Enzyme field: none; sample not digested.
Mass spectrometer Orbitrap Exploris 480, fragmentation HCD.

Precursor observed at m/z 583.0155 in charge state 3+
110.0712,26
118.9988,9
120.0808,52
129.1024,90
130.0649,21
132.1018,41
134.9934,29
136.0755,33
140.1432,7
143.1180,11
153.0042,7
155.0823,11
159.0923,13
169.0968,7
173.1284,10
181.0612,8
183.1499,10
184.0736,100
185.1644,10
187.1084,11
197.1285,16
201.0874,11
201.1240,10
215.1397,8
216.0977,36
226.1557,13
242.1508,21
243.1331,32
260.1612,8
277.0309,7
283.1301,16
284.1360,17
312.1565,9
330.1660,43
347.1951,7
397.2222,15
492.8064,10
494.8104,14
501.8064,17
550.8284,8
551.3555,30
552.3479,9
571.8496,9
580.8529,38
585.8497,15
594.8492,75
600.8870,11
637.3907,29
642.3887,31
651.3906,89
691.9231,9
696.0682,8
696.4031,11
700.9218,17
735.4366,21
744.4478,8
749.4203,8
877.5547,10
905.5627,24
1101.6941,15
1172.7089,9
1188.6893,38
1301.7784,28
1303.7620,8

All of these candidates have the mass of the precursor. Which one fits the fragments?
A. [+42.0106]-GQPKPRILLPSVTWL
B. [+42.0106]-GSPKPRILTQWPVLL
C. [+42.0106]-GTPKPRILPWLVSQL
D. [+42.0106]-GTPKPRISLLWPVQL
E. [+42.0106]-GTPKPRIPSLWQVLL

C, [+42.0106]-GTPKPRILPWLVSQL. Matched b and y ions stand at 2 for A, 1 for B, 12 for C, 4 for D and 2 for E.

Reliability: 0.99
Interpreted peaks:
b11++: 651.3906
b10++: 594.8492
y3-NH3: 330.1660
y1: 132.1018
b10: 1188.6893
y2-NH3: 243.1331
b11-H2O++: 642.3887
b11: 1301.7784
b8: 905.5627
b13-H2O++: 735.4366
y2-H2O: 242.1508
b9++: 501.8064
b12++: 700.9218
int LPW: 397.2222
b10-H2O++: 585.8497
W immonium: 159.0923
b2: 201.0874
b9-H2O++: 492.8064
b12-H2O++: 691.9231
y2: 260.1612
b13++: 744.4478
y3: 347.1951